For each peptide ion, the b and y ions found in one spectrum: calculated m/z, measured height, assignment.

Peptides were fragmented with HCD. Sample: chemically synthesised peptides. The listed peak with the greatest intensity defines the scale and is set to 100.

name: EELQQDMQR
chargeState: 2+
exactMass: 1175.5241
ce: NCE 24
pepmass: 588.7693
m_z: [175.1190, 259.0925, 303.1775, 372.1765, 403.1847, 434.2180, 459.7267, 500.2351, 524.2480, 549.2449, 628.2937, 677.3035, 743.3206, 805.3621, 874.3611, 918.4462, 1002.4197]
intensity: [16, 39, 18, 10, 23, 21, 44, 6, 3, 58, 3, 100, 2, 55, 1, 34, 1]
label: ["y1", "b2", "y2", "b3", "y6^2", "y3", "y7^2", "b4", "y8^2", "y4", "b5", "y5", "b6", "y6", "b7", "y7", "b8"]

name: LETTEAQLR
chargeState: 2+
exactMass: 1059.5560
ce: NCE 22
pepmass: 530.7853
m_z: [175.1190, 243.1339, 288.2030, 344.1816, 359.1981, 409.7220, 416.2616, 445.2293, 474.2433, 487.2987, 574.2719, 616.3413, 645.3090, 717.3890, 773.3676, 818.4366, 886.4517, 947.4792]
intensity: [5, 72, 4, 12, 2, 16, 6, 2, 4, 21, 4, 16, 2, 22, 1, 100, 1, 9]
label: ["y1", "b2", "y2", "b3", "y6^2", "y7^2", "y3", "b4", "y8^2", "y4", "b5", "y5", "b6", "y6", "b7", "y7", "b8", "y8"]

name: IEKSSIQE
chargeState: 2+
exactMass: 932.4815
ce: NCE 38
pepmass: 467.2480
m_z: [148.0604, 243.1339, 276.1190, 371.2289, 458.2609, 545.2930, 658.3770, 691.3621, 820.4047]
intensity: [100, 31, 25, 23, 17, 42, 17, 32, 18]
label: ["y1", "b2", "y2", "b3", "b4", "b5", "b6", "y6", "y7"]

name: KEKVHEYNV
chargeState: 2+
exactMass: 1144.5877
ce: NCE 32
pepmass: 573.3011
m_z: [232.1292, 386.2398, 395.1925, 457.7402, 485.3082, 514.7616, 622.3671, 661.2940, 751.4097, 888.4574, 914.4730, 1017.5000]
intensity: [59, 13, 18, 77, 18, 100, 35, 41, 47, 34, 45, 34]
label: ["y2", "b3", "y3", "b7^2", "b4", "b8^2", "b5", "y5", "b6", "y7", "b7", "y8"]

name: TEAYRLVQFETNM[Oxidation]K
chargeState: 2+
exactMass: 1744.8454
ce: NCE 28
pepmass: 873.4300
m_z: [294.1482, 509.2388, 758.3848, 800.3772, 833.4516, 961.5101, 1108.5786, 1237.6212, 1338.6688, 1452.7118]
intensity: [25, 50, 50, 25, 100, 75, 50, 75, 50, 25]
label: ["y2", "y4", "y12^2", "b13^2", "b7", "b8", "b9", "b10", "b11", "b12"]

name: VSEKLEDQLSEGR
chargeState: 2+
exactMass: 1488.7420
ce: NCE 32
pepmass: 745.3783
m_z: [175.1190, 187.1077, 232.1404, 316.1503, 345.1825, 361.1830, 444.2453, 448.2150, 557.3293, 561.2991, 587.8068, 652.3281, 686.3719, 689.3577, 695.8441, 801.3989, 804.3846, 929.4575, 933.4272, 1042.5415, 1046.5112, 1174.6062, 1258.6161, 1303.6488, 1390.6809]
intensity: [4, 6, 19, 4, 10, 6, 11, 22, 28, 14, 42, 21, 9, 48, 39, 14, 45, 2, 96, 3, 100, 15, 2, 7, 2]
label: ["y1", "b2", "y2", "b3", "y6^2", "y3", "b4", "y4", "b5", "y5", "y10^2", "y11^2", "b6", "y6", "y12^2", "b7", "y7", "b8", "y8", "b9", "y9", "y10", "b11", "y11", "y12"]

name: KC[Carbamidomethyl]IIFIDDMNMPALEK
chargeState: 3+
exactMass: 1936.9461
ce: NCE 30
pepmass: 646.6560
m_z: [147.1128, 276.1554, 279.1683, 389.2395, 402.2169, 460.2766, 515.3010, 557.3293, 662.3694, 688.3698, 691.3193, 775.4535, 802.4128, 831.9062, 890.4804, 933.4532, 1005.5074, 1048.4802, 1136.5479, 1163.5071, 1250.5908]
intensity: [16, 13, 9, 11, 8, 11, 32, 100, 75, 38, 3, 18, 58, 3, 9, 15, 42, 12, 7, 15, 10]
label: ["y1", "y2", "y5^2", "y3", "b3", "y4", "b4", "y5", "b5", "y6", "b11^2", "b6", "y7", "b14^2", "b7", "y8", "b8", "y9", "b9", "y10", "b10"]

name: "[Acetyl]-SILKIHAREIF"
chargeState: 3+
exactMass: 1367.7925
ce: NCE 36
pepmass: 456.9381
m_z: [166.0863, 243.1339, 279.1703, 356.2180, 367.7316, 386.7086, 443.2507, 481.3007, 507.2982, 545.8220, 563.8402, 597.3970, 602.3641, 620.3823, 635.3511, 734.4559, 772.4100, 885.4941, 961.5942, 1013.5891, 1126.6731]
intensity: [44, 13, 5, 7, 2, 85, 30, 29, 61, 7, 79, 4, 1, 11, 71, 1, 100, 69, 3, 14, 2]
label: ["y1", "b2", "y2", "b3", "b6^2", "y6^2", "y7^2", "b8^2", "y8^2", "b9^2", "y9^2", "b5", "b10^2", "y10^2", "y5", "b6", "y6", "y7", "b8", "y8", "y9"]